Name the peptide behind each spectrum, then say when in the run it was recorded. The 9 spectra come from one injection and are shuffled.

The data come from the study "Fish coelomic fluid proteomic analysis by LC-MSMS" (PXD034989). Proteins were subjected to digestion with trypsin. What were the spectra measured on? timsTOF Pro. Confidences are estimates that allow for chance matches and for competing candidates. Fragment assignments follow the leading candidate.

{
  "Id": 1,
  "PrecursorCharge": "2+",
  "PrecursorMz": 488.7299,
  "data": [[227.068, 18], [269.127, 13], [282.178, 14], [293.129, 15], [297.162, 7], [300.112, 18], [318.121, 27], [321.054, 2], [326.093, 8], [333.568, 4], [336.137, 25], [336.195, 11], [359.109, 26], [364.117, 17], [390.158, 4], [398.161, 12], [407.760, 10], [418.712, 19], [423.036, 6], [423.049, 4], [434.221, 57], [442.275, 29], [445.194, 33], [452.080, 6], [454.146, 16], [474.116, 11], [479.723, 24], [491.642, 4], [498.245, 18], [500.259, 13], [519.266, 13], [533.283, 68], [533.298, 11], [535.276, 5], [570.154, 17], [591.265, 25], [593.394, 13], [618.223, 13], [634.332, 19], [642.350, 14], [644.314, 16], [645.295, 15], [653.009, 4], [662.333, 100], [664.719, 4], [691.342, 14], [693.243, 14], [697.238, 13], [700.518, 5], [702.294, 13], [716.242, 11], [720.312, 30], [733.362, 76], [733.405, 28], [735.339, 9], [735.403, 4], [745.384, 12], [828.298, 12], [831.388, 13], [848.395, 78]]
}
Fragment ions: y3 at 434.221; y4 at 533.283; y5 at 662.333; y6 at 733.362; y7 at 848.395; y2-NH3 at 318.121; y5-H2O at 644.314; y5-NH3 at 645.295; b2-NH3 at 227.068; precursor-H2O++ at 479.723
First choice: QDAEVVC(cam)R - near certain
Elution time: 5.3 minutes

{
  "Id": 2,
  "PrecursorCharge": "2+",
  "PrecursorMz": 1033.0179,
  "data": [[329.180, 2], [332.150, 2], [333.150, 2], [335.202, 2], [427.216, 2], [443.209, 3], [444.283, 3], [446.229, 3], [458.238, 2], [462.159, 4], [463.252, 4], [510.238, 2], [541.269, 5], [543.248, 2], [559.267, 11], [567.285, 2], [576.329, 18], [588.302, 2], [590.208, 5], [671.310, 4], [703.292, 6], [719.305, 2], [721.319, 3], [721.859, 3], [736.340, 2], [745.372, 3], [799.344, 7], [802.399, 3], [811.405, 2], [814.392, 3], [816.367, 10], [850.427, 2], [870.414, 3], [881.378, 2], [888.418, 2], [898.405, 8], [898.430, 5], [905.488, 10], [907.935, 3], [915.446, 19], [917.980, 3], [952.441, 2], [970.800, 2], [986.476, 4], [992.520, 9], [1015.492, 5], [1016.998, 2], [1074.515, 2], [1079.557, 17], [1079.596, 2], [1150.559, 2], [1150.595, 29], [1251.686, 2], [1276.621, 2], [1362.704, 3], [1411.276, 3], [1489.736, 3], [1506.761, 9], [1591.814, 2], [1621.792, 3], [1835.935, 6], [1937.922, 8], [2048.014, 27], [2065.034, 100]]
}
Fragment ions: y4 at 463.252; y5 at 576.329; y8 at 905.488; y9 at 992.520; y10 at 1079.557; y11 at 1150.595; y14 at 1506.761; y17++ at 917.980; b3 at 332.150; b5 at 559.267; b7 at 816.367; b8 at 915.446; b9 at 986.476; y4-NH3 at 446.229; y11-NH3++ at 567.285; y14-NH3 at 1489.736; y14-NH3++ at 745.372; y15-NH3++ at 802.399; b4-H2O at 427.216; b5-H2O at 541.269; b7-NH3 at 799.344; b8-NH3 at 898.405; precursor at 2065.034; internal TLN at 329.180
First choice: TETLNQEVASSTEVLQTSK - near certain
Elution time: 61.2 minutes

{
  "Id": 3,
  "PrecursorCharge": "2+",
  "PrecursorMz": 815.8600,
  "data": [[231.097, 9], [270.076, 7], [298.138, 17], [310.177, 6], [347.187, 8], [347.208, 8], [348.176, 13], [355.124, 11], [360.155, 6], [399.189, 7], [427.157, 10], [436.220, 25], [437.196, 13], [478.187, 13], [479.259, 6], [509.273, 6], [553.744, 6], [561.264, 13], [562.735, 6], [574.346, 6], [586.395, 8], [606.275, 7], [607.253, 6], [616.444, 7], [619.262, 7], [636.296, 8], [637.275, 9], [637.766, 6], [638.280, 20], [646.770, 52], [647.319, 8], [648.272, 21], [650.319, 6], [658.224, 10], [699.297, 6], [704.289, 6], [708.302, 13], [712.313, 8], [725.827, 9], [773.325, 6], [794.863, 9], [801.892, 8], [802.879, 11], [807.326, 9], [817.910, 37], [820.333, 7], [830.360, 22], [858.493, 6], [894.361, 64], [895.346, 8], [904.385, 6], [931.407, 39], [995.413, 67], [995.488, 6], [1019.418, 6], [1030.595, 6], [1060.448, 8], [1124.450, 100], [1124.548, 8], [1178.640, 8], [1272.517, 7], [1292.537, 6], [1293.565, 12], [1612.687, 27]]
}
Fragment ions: y5 at 561.264; y6 at 708.302; y8 at 894.361; y9 at 995.413; y10 at 1124.450; y10++ at 562.735; y12 at 1292.537; y12++ at 646.770; b4 at 436.220; b6 at 636.296; y8-CH4SO at 830.360; y9-CH4SO at 931.407; y10-CH4SO at 1060.448; y12-H2O++ at 637.766; b6-NH3 at 619.262; precursor-NH3++ at 807.326; internal ET at 231.097; internal PAE at 298.138; internal PAET at 399.189
First choice: (pyro)-QLNPAETGEM(ox)VDGDR - near certain
Elution time: 49.2 minutes

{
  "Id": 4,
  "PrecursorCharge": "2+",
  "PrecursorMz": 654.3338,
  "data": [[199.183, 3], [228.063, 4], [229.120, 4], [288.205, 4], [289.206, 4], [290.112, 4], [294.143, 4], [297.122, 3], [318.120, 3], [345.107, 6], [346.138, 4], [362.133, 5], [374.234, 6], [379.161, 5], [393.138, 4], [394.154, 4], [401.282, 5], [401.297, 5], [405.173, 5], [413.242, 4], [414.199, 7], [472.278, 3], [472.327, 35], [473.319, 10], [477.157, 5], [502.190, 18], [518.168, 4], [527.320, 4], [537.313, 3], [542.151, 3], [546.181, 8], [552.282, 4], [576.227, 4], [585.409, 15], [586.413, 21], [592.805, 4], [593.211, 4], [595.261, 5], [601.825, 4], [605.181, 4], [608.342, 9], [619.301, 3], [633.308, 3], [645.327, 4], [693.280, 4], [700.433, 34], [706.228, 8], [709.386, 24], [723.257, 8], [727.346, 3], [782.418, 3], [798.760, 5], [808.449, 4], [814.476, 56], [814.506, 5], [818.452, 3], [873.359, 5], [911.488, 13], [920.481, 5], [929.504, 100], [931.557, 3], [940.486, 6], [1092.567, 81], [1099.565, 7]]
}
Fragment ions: y2 at 288.205; y3 at 401.282; y4 at 472.327; y5 at 585.409; y6 at 700.433; y7 at 814.476; y8 at 929.504; y9 at 1092.567; b3 at 379.161; b6 at 723.257; y8-H2O at 911.488; b3-NH3 at 362.133; b4-NH3 at 477.157; b6-NH3 at 706.228; precursor-H2O++ at 645.327; internal DI at 229.120; internal NYD at 393.138; internal DIAL at 413.242; internal NDIA at 414.199
First choice: TNYDNDIALIR - near certain
Elution time: 52.9 minutes

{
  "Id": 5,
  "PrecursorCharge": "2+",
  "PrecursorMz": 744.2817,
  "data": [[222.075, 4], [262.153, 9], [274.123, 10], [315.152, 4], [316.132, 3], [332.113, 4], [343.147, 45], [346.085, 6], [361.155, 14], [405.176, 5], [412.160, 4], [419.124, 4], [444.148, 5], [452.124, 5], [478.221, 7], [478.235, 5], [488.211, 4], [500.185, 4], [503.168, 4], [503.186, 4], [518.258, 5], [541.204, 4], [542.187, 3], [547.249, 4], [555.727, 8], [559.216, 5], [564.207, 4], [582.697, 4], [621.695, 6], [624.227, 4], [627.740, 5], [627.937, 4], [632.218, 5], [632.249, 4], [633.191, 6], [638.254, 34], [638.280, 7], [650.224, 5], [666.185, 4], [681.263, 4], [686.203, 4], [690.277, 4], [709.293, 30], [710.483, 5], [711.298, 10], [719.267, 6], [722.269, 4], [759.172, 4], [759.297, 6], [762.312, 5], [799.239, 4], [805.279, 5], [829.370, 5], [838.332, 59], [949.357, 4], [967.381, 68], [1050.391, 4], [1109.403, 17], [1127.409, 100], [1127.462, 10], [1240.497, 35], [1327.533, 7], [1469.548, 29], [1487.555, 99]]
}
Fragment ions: y2 at 262.153; y4 at 478.221; y5 at 638.254; y6 at 709.293; y7 at 838.332; y8 at 967.381; y9 at 1127.409; y9++ at 564.207; y10 at 1240.497; y11 at 1327.533; b3 at 361.155; b5 at 650.224; y8-H2O at 949.357; y9-H2O at 1109.403; b3-H2O at 343.147; b4-H2O at 503.168; b5-H2O at 632.218; precursor at 1487.555; internal LC(cam) at 274.123; internal C(cam)EE at 419.124
First choice: C(cam)SLC(cam)EEAC(cam)SESR - near certain
Elution time: 20.6 minutes

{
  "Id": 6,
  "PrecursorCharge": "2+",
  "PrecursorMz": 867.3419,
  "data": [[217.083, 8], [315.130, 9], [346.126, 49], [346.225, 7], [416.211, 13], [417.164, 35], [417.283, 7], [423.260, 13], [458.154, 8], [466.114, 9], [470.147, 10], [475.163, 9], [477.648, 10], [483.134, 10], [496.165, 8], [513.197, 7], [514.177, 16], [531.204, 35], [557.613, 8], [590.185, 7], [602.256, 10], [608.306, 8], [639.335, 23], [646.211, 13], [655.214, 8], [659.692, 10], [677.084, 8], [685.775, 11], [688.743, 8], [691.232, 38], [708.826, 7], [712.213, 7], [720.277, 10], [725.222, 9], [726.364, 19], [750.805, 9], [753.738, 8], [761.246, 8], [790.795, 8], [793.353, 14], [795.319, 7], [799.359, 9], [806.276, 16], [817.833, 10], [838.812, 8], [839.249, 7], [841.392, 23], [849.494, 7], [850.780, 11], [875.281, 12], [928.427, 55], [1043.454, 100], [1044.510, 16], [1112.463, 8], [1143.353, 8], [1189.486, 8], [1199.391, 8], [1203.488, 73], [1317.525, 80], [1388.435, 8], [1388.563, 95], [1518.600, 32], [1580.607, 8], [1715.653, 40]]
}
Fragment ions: y3 at 423.260; y5 at 639.335; y6 at 726.364; y7 at 841.392; y8 at 928.427; y9 at 1043.454; y10 at 1203.488; y10++ at 602.256; y11 at 1317.525; y12 at 1388.563; b2 at 217.083; b3 at 346.126; b4 at 417.164; b5 at 531.204; b6 at 691.232; b7 at 806.276; y12-H2O++ at 685.775; y13-NH3++ at 750.805; b5-H2O at 513.197; b5-NH3 at 514.177; b8-H2O at 875.281; internal EAN at 315.130; internal EANC(cam) at 475.163
First choice: TDEANC(cam)DSDSTDYLK - near certain
Elution time: 28.5 minutes

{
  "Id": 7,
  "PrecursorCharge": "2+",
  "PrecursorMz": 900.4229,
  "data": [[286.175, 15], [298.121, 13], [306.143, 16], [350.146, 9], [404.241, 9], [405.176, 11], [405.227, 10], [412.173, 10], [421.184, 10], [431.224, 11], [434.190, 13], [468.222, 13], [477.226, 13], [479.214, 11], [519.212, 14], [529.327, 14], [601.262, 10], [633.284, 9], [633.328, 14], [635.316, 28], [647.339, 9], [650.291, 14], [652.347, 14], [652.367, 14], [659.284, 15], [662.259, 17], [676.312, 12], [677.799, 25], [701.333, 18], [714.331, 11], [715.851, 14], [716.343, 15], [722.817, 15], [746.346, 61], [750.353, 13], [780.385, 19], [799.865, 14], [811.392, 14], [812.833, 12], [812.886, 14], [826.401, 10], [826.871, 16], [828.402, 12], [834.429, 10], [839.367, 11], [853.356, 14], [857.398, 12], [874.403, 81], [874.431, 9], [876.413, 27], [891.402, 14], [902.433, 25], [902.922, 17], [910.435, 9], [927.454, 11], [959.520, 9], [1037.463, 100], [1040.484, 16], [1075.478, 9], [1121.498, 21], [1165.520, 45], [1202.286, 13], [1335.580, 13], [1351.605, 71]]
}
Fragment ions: y3 at 405.176; y4 at 519.212; y6 at 746.346; y7 at 874.403; y8 at 1037.463; y9 at 1165.520; y10 at 1351.605; y10++ at 676.312; b3 at 286.175; b5 at 635.316; y5-NH3 at 601.262; b4-H2O at 431.224; precursor-H2O++ at 891.402
First choice: ALTYWQYQQVNDDR - near certain
Elution time: 54.7 minutes

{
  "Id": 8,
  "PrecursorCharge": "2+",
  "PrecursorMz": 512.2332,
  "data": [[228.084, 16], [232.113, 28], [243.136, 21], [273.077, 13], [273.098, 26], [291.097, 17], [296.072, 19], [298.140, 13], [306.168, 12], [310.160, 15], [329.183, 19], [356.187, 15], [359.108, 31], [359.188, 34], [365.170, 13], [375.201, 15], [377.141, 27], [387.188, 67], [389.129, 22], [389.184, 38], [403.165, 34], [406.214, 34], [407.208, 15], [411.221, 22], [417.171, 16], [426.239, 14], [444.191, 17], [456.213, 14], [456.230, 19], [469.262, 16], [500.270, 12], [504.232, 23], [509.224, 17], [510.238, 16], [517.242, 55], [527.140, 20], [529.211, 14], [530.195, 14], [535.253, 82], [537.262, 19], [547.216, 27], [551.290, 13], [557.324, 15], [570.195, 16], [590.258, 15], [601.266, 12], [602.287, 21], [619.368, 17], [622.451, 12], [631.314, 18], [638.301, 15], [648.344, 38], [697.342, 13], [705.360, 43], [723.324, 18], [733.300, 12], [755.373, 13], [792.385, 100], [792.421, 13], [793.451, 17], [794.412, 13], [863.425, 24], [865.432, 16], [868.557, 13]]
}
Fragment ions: y3 at 406.214; y4 at 535.253; y5 at 648.344; y6 at 705.360; y7 at 792.385; y8 at 863.425; y3-NH3 at 389.184; y4-H2O at 517.242; y5-NH3 at 631.314; internal ASGL at 329.183; internal SGLE at 387.188; internal LEC(cam) at 403.165
First choice: C(cam)ASGLEC(cam)VK - near certain
Elution time: 13.6 minutes

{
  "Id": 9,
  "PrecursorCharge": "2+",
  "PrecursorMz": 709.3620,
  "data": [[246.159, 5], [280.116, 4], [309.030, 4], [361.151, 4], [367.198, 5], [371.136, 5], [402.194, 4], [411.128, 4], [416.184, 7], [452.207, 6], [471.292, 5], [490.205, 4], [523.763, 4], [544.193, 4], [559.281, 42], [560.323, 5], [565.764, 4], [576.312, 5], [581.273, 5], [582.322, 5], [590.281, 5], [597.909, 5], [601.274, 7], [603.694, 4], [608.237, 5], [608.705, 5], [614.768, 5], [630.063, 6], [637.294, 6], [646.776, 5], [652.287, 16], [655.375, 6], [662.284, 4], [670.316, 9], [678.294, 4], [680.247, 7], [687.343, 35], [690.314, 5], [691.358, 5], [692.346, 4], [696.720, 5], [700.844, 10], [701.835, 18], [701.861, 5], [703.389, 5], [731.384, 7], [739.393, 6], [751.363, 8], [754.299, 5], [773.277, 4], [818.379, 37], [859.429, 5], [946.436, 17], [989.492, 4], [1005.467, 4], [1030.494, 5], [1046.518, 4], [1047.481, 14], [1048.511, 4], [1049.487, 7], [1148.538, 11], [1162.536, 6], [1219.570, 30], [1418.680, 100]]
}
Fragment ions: y2 at 246.159; y5 at 559.281; y6 at 687.343; y7 at 818.379; y8 at 946.436; y9 at 1047.481; y10 at 1148.538; y11 at 1219.570; b7 at 731.384; b8 at 859.429; y6-NH3 at 670.316; y10-H2O++ at 565.764; y11-H2O++ at 601.274; b6-H2O at 582.322; precursor-NH3++ at 700.844; internal TQM at 361.151; internal ATTQ at 402.194
First choice: VVATTQMQPTDAR - near certain
Elution time: 24.1 minutes